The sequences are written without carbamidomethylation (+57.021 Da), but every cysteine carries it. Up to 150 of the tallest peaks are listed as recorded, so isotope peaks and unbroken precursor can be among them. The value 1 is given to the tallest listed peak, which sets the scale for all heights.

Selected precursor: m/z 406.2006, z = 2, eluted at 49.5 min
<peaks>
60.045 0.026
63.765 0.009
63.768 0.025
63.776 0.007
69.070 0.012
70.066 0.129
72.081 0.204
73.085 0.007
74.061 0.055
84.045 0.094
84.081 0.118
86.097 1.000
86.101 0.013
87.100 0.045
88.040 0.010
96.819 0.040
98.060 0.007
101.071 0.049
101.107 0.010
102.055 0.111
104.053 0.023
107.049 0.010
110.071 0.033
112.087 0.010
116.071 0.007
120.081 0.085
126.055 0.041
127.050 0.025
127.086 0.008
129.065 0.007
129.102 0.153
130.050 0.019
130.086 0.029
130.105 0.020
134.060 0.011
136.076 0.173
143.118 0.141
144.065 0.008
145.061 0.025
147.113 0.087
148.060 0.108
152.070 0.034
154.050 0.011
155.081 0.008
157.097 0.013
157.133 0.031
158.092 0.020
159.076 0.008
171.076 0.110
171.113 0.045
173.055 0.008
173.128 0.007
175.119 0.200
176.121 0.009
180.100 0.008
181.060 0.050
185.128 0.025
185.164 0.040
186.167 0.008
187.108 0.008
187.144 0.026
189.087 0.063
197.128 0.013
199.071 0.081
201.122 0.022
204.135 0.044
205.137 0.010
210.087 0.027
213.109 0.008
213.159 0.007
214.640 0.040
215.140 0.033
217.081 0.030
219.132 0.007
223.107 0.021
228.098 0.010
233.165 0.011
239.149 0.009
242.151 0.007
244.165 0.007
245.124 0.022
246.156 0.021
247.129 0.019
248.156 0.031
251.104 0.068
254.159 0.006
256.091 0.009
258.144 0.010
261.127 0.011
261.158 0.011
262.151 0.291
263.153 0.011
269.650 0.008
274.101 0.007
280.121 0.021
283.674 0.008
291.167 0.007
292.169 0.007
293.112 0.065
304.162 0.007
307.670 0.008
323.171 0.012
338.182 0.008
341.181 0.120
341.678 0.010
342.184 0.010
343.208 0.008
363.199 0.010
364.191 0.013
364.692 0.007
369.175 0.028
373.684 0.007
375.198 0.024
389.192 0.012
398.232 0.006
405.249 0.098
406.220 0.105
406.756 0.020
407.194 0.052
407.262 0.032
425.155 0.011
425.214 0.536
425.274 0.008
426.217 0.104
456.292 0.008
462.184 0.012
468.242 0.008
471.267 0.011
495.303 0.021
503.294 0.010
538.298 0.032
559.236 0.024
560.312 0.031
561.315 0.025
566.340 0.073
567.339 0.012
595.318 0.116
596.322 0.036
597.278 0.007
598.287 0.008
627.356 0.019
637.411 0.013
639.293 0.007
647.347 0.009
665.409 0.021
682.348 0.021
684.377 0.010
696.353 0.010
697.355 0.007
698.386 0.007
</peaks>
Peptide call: ESGLYSR (99%)
Formula: C34H54N10O13
Calculated mass: 810.3872 Da
Explained intensity: 52%
Neutral mass: 810.387 Da
Stretches of unproven order: none
Matched peaks: Imm-L/I (86.097), y3 (425.214), y2 (262.151), y1 (175.119), Imm-Y (136.076), internal GL-28 (143.118), y5 (595.318), a1 (102.055), y3 iso1 (426.217), Imm-E-18 (84.045), b2-18 (199.071), internal YS (251.104), a2 (189.087), internal GL (171.113), Imm-L/I iso1 (87.100), y5 iso1 (596.322), y4 (538.298), b2 (217.081), b4-18 (369.175), Imm-S (60.045), internal SG-18 (127.050), internal SG (145.061), y2-17 (245.124), internal YS-28 (223.107), y6 (682.348), y1-17 (158.092), y2 iso1 (263.153), y6^2+ (341.678), internal SGL (258.144), Imm-R-17 (112.087), b3-18 (256.091), y1 iso1 (176.121), y4^2+ (269.650), b3 (274.101)

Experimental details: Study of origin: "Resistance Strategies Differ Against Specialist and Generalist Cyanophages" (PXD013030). Recorded for this sample: organism: Synechococcus; treatment: cyanophage infection. Proteolytic enzyme: trypsin. Run on Q Exactive, fragmented with HCD.